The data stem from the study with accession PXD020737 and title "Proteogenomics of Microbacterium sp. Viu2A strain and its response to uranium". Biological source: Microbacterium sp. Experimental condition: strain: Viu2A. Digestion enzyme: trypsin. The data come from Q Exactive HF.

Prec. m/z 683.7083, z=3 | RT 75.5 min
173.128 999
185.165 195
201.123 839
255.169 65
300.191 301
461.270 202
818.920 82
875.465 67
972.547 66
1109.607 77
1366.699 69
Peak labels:
461.270,y5
972.547,y11
1109.607,y12 +H
1366.699,y15 +AGE
818.920,y19^2+
875.465,y20^2+ +I
201.123,b2 +TV
300.191,b3 +V
173.128,a2
First choice: TVVIGGGVAGEHAAANALGLGSK, probability 0.90
PTMs: none
Elemental formula: C88H149N27O29
Intensity explained: 91%
Cleavages seen: 7 of 22
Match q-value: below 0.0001
Measured neutral mass: 2048.103 Da